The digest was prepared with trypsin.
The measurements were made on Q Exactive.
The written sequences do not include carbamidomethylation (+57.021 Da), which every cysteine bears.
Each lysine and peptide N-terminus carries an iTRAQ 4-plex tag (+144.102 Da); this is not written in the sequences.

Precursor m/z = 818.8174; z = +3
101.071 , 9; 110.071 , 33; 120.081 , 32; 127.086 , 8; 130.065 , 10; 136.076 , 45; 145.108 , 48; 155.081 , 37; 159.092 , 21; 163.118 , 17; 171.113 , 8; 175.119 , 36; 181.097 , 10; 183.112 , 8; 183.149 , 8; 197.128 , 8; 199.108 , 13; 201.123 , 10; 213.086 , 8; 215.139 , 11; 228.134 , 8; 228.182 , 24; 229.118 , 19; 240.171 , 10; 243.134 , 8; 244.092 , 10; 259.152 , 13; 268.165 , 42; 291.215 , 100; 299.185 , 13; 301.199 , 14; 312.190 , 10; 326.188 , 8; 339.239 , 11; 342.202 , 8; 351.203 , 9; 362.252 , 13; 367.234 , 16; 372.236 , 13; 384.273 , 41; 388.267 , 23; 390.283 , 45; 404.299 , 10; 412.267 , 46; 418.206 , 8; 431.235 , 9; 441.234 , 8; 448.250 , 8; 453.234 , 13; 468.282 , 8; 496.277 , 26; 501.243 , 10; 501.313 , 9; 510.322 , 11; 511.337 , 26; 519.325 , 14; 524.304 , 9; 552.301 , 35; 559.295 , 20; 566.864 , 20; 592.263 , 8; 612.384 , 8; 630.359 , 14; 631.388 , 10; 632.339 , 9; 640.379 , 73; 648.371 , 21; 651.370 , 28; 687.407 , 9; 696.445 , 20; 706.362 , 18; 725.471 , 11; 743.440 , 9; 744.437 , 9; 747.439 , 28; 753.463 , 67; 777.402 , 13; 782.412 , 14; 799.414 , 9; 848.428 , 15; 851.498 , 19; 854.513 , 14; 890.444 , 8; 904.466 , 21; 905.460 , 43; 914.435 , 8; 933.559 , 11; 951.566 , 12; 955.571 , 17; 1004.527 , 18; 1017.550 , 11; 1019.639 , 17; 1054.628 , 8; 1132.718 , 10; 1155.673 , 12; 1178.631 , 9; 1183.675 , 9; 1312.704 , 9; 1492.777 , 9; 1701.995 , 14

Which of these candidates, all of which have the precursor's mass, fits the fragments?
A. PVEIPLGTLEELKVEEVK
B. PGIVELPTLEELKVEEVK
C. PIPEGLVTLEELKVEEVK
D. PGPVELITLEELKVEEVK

PGIVELPTLEELKVEEVK, candidate B.

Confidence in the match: 99%
Peaks accounted for:
mz,ion
145.108,tag ion
291.215,y(1)
299.185,b(2)
312.190,LPT internal
342.202,IVE internal
384.273,a(3)
390.283,y(2)
412.267,b(3)
441.234,ELPT internal
501.313,y(3)-H2O
510.322,y(6)++
511.337,b(4)
519.325,y(3)
566.864,y(7)++
612.384,a(5)
630.359,y(4)-H2O
631.388,y(8)++
640.379,b(5)
648.371,y(4)
725.471,a(6)
743.440,y(10)-H2O++
747.439,y(5)
753.463,b(6)
851.498,y(12)++
854.513,b(13)++
933.559,b(8)-H2O
951.566,b(8)
1019.639,y(6)
1132.718,y(7)
1701.995,y(12)